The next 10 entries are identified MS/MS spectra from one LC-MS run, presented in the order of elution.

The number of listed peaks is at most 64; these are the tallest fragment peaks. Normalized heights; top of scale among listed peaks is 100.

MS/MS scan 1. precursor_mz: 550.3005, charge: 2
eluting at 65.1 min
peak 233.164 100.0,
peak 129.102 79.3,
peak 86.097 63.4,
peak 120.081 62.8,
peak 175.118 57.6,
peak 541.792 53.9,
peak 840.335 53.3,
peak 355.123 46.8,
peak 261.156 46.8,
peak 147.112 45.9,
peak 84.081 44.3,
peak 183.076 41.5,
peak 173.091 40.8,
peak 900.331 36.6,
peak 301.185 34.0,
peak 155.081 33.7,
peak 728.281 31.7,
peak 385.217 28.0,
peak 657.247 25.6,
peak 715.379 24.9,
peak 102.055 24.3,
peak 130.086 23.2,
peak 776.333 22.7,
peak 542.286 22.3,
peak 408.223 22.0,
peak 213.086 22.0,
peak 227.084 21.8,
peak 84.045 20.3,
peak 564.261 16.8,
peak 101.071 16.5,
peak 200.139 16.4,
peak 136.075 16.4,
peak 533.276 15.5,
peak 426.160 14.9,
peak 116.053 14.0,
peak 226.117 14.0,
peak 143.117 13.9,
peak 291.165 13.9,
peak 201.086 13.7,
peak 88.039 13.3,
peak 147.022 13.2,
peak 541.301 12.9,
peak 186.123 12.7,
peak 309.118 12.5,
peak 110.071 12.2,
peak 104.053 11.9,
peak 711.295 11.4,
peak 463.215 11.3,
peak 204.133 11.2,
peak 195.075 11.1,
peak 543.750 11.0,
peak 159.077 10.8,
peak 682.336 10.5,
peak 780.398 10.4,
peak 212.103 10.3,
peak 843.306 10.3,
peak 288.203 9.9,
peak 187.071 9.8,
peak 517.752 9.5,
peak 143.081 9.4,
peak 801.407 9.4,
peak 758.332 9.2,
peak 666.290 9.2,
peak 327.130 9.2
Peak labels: immonium L/I 86.097, y1 175.118, parent-NH3 2+ 541.792, b3 385.217, y6 715.379, immonium Q-NH3 84.045, immonium Q 101.071, immonium D 88.039, parent-H2O 2+ 541.301, b7-NH3 780.398
Rank 1: RLDQLGNQR
Estimated confidence: 0.90
Calculated monoisotopic mass: 1098.5894 Da
Backbone bonds with an ion: 2 of 8
Order not shown by the fragments: R1-D3, Q4-Q8

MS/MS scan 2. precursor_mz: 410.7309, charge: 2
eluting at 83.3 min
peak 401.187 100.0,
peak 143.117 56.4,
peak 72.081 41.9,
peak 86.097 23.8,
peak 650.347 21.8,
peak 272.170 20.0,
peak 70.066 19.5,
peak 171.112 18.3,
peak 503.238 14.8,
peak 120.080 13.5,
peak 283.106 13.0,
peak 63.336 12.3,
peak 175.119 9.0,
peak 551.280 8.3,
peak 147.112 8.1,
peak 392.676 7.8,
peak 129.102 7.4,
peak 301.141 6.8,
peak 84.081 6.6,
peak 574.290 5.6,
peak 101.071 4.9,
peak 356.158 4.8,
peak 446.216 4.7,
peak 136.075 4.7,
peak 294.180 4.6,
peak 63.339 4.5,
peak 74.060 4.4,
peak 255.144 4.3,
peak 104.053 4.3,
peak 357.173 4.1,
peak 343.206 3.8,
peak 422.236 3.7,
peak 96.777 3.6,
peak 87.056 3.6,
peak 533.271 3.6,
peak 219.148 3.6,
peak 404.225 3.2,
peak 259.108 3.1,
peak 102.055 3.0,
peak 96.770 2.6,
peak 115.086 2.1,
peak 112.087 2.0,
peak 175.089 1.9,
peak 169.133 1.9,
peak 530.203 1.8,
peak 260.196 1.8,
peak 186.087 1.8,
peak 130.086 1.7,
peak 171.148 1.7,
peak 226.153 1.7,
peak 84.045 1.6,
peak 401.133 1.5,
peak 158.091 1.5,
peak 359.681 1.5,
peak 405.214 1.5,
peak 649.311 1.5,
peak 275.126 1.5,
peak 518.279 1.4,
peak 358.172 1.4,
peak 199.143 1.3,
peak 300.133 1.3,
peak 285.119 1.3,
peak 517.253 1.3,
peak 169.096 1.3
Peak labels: a2 143.117, immonium V 72.081, y5 650.347, b2 171.112, immonium F 120.080, y4 551.280, y1 147.112, y1-H2O 129.102, immonium K-NH3 84.081, immonium Q 101.071, y2 294.180, internal-VEQ 357.173, y3 422.236, y4-H2O 533.271, y3-H2O 404.225, immonium E 102.055, y1-NH3 130.086, immonium E-H2O 84.045, y3-NH3 405.214
Rank 1: AVVEQFK
Estimated confidence: 0.99
Calculated monoisotopic mass: 819.4491 Da
Backbone bonds with an ion: 5 of 6
Order not shown by the fragments: A1-V2

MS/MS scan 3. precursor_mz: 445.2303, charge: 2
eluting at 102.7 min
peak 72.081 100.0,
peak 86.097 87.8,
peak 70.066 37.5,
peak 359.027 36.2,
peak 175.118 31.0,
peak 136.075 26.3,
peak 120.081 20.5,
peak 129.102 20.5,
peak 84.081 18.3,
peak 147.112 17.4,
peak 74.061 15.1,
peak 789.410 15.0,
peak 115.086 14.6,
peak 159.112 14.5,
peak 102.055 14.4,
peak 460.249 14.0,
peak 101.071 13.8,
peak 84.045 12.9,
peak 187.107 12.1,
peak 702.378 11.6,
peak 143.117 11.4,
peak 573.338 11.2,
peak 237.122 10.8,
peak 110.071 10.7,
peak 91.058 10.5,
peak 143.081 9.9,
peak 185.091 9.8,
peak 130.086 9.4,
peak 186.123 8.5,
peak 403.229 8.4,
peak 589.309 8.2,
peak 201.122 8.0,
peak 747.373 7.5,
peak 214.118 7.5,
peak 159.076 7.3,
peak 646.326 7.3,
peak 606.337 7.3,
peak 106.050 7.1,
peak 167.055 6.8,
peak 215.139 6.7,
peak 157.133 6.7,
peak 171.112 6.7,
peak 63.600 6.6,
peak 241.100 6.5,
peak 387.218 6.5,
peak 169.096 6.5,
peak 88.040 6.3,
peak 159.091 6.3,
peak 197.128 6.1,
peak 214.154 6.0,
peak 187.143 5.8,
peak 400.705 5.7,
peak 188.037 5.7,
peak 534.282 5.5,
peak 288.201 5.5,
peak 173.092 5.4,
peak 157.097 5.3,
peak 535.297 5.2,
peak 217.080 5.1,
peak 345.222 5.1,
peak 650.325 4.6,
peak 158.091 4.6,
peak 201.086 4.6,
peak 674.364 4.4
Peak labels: immonium L/I 86.097, y1 175.118, immonium T 74.061, a2 115.086, b2 143.081, y3 403.229, y4 589.309, y6 747.373, y5 646.326, immonium D 88.040, immonium W 159.091, y7-H2O 2+ 400.705, y1-NH3 158.091
Rank 1: AATGWIDR
Estimated confidence: 0.99
Calculated monoisotopic mass: 888.4454 Da
Backbone bonds with an ion: 5 of 7
Order not shown by the fragments: I6-D7

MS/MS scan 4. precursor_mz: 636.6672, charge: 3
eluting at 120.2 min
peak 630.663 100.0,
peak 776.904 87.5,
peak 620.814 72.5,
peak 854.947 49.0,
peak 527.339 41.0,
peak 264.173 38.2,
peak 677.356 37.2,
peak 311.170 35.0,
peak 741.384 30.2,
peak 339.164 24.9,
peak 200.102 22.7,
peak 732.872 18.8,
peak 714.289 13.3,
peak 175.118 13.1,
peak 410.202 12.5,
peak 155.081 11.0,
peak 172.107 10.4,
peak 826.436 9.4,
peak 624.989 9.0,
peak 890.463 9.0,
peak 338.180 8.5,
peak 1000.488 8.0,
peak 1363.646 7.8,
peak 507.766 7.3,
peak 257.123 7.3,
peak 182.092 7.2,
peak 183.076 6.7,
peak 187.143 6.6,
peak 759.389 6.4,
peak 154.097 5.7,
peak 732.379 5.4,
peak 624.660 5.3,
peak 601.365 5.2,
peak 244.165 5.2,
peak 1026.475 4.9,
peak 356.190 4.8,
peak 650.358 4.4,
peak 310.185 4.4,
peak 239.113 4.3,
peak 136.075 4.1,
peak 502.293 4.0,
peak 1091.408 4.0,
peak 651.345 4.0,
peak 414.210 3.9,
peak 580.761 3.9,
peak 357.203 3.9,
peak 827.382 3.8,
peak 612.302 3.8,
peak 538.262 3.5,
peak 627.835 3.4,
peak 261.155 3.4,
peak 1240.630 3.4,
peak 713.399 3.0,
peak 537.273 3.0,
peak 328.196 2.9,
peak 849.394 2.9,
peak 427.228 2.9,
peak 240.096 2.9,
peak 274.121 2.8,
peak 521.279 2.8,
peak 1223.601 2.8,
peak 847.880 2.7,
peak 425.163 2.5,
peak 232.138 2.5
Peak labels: parent-H2O 3+ 630.663, y14 2+ 776.904, y11 2+ 620.814, y16 2+ 854.947, y4 527.339, y4 2+ 264.173, y12 2+ 677.356, y13 2+ 741.384, b4-NH3 339.164, b2 200.102, y13-NH3 2+ 732.872, y1 175.118, b5-NH3 410.202, a2 172.107, y15 2+ 826.436, y17 2+ 890.463, b4-H2O 338.180, b14-H2O 1363.646, y9 2+ 507.766, b3 257.123, b2-H2O 182.092, b2-NH3 183.076, y13-H2O 2+ 732.379, b4 356.190, b7-H2O 650.358, b3-H2O 239.113, b7-NH3 651.345, y6 2+ 357.203, y11-NH3 2+ 612.302, b6-NH3 538.262, y11 1240.630, y6 713.399, b6-H2O 537.273, a4 328.196, b5 427.228, b3-NH3 240.096, y11-NH3 1223.601
Rank 1: QAGVAQLPEATEADPVRR
Estimated confidence: 0.99
Calculated monoisotopic mass: 1906.9861 Da
Backbone bonds with an ion: 11 of 17
Order not shown by the fragments: P8-E9, A10-E12, A13-D14, P15-R17

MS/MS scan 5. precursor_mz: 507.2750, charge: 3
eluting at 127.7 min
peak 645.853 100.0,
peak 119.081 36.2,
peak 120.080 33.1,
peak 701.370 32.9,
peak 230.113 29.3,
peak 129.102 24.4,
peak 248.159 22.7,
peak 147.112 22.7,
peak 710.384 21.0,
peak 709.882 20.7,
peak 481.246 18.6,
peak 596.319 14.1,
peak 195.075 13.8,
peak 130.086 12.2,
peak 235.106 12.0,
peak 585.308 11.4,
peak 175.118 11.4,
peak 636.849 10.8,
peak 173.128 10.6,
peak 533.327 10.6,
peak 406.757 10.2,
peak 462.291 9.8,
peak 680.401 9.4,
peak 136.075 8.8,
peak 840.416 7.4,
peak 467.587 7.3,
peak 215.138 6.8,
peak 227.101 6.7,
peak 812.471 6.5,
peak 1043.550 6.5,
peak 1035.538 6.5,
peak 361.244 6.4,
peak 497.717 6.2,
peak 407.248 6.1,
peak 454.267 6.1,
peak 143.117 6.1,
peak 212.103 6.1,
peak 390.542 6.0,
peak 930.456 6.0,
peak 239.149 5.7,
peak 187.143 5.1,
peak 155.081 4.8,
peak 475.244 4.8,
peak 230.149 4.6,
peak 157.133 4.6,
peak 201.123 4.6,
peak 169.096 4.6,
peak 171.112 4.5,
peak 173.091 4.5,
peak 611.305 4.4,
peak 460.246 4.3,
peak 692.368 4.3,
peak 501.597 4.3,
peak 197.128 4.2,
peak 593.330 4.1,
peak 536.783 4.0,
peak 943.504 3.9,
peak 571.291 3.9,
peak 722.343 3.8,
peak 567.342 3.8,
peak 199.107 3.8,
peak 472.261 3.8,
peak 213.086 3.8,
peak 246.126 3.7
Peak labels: y11 2+ 645.853, immonium F 120.080, y12-NH3 2+ 701.370, b2 230.113, y1-H2O 129.102, y2 248.159, y1 147.112, y12 2+ iso1 710.384, y12 2+ 709.882, y10 2+ 596.319, y1-NH3 130.086, y11-H2O 2+ 636.849, y5 533.327, y4 462.291, y6 680.401, b7 840.416, internal-TL 215.138, internal-PE 227.101, y9 1035.538, y3 361.244, b2-H2O 212.103, internal-TL-CO 187.143, internal-AT-H2O 155.081, y2-H2O 230.149, internal-AT 173.091, parent-NH3 3+ 501.597, internal-TL-H2O 197.128, internal-PE-CO 199.107, b2-NH3 213.086
Rank 1: TQVRPEEFATLTK
Estimated confidence: 0.99
Calculated monoisotopic mass: 1518.8042 Da
Backbone bonds with an ion: 10 of 12
Order not shown by the fragments: P5-E7

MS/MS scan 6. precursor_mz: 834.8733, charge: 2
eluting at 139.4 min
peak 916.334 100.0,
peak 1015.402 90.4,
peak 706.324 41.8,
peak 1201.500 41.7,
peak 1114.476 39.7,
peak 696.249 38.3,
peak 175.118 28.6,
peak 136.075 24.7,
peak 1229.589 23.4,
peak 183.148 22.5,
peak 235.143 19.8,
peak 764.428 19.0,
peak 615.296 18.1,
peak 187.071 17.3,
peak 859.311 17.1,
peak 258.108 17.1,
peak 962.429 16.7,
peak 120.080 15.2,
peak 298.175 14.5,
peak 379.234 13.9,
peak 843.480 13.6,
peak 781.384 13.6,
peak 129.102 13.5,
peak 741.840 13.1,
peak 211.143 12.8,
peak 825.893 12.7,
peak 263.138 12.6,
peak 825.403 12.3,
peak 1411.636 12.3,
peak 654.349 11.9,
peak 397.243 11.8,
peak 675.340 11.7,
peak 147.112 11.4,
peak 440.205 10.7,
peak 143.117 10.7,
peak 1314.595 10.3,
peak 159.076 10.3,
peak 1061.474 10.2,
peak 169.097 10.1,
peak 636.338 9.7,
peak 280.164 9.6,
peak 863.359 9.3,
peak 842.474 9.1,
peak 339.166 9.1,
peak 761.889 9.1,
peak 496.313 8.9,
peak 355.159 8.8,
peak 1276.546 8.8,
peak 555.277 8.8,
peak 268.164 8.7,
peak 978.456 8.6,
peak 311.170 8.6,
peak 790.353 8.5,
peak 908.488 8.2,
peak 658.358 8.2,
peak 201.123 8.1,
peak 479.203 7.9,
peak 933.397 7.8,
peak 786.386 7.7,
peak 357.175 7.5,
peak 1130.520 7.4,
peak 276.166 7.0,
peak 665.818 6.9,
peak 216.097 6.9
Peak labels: y8 916.334, y9 1015.402, y13 2+ 706.324, y11 1201.500, y10 1114.476, y6 696.249, y1 175.118, immonium Y 136.075, internal-PL-CO 183.148, b2 187.071, y7 859.311, b3 258.108, internal-PLS 298.175, y14 2+ 741.840, internal-PL 211.143, y13 1411.636, b7 654.349, internal-PLSV 397.243, y12 1314.595, a2 159.076, internal-AP 169.097, b7-H2O 636.338, internal-PLS-H2O 280.164, internal-PLSVV 496.313, b4 355.159, b6 555.277, internal-LS 201.123, y4 479.203
Rank 1: GEAPLSVVGYGC(cam)GSC(cam)R
Estimated confidence: 0.99
Calculated monoisotopic mass: 1667.7396 Da
Backbone bonds with an ion: 11 of 15
Order not shown by the fragments: G1-E2, G11-C12, G13-C15

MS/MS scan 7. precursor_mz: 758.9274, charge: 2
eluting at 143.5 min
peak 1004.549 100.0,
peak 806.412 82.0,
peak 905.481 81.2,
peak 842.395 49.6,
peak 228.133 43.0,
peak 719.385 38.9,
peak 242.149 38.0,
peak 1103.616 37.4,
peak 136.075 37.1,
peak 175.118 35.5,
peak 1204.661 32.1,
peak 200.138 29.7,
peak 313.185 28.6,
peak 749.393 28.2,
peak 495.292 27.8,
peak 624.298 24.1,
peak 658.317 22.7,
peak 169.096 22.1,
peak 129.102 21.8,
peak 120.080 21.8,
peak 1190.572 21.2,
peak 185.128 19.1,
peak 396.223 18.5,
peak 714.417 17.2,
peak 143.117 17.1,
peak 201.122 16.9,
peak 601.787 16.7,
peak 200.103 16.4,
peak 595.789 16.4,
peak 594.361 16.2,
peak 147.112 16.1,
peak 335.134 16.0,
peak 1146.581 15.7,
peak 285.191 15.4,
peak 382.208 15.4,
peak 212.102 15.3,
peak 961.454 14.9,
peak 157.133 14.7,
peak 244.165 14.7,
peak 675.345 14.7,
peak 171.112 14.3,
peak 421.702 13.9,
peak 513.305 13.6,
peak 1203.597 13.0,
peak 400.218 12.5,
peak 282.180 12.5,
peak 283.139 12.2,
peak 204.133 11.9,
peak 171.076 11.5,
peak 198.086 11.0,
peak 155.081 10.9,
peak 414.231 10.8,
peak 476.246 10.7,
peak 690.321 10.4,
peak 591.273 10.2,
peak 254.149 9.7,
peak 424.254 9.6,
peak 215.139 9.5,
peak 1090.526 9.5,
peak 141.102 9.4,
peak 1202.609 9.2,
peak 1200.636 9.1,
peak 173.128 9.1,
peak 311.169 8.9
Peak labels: y10 1004.549, y8 806.412, y9 905.481, internal-VAG 228.133, y7 719.385, b3 242.149, y11 1103.616, immonium Y 136.075, y1 175.118, y12 1204.661, b4 313.185, b6-H2O 495.292, b2 185.128, b5-H2O 396.223, internal-VA-CO 143.117, internal-TV 201.122, internal-AGA 200.103, b7-H2O 594.361, a4 285.191, a2 157.133, internal-VA 171.112, b6 513.305, b5 414.231, internal-TV-CO 173.128
Rank 1: LAGATVVVSPYVAGGR
Estimated confidence: 0.99
Calculated monoisotopic mass: 1515.8409 Da
Backbone bonds with an ion: 9 of 15
Order not shown by the fragments: L1-A2, P10-G15

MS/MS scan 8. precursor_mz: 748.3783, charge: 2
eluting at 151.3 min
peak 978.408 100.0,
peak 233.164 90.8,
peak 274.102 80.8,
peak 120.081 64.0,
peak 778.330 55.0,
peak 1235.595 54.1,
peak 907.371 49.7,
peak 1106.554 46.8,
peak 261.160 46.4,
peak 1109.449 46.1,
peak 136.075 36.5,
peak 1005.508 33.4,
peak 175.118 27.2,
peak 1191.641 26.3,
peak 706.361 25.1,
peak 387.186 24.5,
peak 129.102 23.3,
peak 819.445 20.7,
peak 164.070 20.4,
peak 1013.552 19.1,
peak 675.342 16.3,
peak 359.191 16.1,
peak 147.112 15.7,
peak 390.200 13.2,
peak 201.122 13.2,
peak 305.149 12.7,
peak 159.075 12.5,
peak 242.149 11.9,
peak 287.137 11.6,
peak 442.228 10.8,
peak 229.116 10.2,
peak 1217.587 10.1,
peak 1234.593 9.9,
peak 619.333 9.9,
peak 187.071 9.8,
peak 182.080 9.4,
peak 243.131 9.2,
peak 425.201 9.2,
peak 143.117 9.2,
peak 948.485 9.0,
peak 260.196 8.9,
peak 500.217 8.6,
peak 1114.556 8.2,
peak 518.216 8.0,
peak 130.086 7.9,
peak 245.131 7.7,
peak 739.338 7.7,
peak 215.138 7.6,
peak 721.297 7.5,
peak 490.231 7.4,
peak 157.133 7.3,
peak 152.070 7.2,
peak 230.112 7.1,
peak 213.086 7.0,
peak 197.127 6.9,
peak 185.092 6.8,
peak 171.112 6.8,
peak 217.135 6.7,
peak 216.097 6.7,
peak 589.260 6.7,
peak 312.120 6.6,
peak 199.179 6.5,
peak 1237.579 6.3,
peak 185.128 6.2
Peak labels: a2 233.164, immonium F 120.081, y11 1235.595, y10 1106.554, b2 261.160, y9 1005.508, y6 706.361, internal-GELS 387.186, y1-H2O 129.102, y7 819.445, y1 147.112, b3 390.200, y11-H2O 1217.587, y5 619.333, y8 948.485, y2 260.196, y1-NH3 130.086
Rank 1: FLETGELSTEELK
Estimated confidence: 0.99
Calculated monoisotopic mass: 1494.7454 Da
Backbone bonds with an ion: 9 of 12
Order not shown by the fragments: F1-L2, T9-E11

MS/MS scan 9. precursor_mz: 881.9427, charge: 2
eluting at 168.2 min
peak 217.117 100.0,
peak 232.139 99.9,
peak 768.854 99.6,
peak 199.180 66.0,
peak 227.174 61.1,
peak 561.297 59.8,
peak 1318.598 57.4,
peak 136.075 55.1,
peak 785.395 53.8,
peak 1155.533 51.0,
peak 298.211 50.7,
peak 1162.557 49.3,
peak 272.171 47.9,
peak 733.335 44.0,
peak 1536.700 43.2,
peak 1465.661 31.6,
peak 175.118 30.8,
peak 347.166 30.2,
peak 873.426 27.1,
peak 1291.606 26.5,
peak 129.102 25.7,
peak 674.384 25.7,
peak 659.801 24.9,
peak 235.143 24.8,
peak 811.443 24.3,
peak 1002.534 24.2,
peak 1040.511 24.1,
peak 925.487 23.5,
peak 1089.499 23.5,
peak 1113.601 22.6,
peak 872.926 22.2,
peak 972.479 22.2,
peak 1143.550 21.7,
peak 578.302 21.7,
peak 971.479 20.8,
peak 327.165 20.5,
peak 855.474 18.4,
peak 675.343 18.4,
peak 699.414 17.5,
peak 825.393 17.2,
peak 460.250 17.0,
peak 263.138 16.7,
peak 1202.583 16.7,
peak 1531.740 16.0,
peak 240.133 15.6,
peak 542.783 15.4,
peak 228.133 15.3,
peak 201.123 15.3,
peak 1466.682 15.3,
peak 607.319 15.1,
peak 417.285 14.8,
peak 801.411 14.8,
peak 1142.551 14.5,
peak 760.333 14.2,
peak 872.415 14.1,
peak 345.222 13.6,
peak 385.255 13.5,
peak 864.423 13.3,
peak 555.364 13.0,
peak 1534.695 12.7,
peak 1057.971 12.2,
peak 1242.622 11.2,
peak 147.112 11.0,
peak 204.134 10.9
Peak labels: y2 232.139, y13 2+ 768.854, a2 199.180, b2 227.174, y5 561.297, y11 1318.598, immonium Y 136.075, y10 1155.533, b3 298.211, y12 2+ 733.335, y13 1536.700, y12 1465.661, y1 175.118, y3 347.166, parent-NH3 2+ 873.426, y6 674.384, y11 2+ 659.801, y7 811.443, y9 1040.511, y8 925.487, b9 1089.499, parent-H2O 2+ 872.926, y14 2+ 825.393, y4 460.250, b10 1202.583, b13 1531.740, y13-NH3 2+ 760.333
Rank 1: LIAFYDDNHITIDGR
Estimated confidence: 0.99
Calculated monoisotopic mass: 1761.8686 Da
Backbone bonds with an ion: 14 of 14
Order not shown by the fragments: none

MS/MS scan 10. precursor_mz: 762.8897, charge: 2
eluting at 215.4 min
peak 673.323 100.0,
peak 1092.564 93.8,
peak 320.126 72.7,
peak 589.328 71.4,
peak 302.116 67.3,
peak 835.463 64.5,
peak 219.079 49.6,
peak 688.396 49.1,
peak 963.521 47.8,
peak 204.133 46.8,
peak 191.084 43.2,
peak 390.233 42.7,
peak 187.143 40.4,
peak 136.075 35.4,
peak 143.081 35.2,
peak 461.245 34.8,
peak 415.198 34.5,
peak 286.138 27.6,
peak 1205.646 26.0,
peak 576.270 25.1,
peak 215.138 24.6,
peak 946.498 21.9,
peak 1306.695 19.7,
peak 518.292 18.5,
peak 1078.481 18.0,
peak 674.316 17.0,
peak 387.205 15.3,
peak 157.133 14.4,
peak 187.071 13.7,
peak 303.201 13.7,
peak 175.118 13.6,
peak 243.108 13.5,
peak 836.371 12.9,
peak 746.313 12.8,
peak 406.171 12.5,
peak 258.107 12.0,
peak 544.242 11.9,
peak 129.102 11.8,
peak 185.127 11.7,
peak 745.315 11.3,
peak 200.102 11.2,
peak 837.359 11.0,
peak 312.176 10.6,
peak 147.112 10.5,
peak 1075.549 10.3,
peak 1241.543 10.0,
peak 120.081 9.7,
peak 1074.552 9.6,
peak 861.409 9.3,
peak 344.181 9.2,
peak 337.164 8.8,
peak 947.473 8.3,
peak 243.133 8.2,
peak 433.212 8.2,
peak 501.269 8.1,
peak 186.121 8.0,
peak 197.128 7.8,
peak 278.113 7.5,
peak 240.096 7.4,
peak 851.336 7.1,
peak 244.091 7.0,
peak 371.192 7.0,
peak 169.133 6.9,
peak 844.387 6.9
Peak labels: y10 1092.564, b3 320.126, y6 589.328, b3-H2O 302.116, y8 835.463, b2 219.079, y7 688.396, y9 963.521, y2 204.133, a2 191.084, y4 390.233, internal-TI-CO 187.143, b4-H2O 415.198, y11 1205.646, internal-TI 215.138, y9-NH3 946.498, y12 1306.695, y5 518.292, y3 303.201, internal-EQ 258.107, b5-H2O 544.242, y1-H2O 129.102, internal-AQ 200.102, y1 147.112, y10-H2O iso1 1075.549, immonium F 120.081, y10-H2O 1074.552, internal-TIE 344.181, internal-IE 243.133, b4 433.212, y5-NH3 501.269, y2-H2O 186.121, internal-TI-H2O 197.128, internal-EQ-H2O 240.096, internal-IEQ 371.192
Rank 1: SMTIEQFVAQSVGK
Estimated confidence: 0.99
Calculated monoisotopic mass: 1523.7654 Da
Backbone bonds with an ion: 12 of 13
Order not shown by the fragments: S1-M2

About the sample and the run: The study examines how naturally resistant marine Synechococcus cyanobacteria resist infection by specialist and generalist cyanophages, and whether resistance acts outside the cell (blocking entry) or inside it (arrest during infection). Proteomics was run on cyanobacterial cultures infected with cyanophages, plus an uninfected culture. Sample details: organism: Synechococcus; treatment: cyanophage infection. The enzyme used for digestion was trypsin. The spectra come from Q Exactive, and fragmentation was by HCD.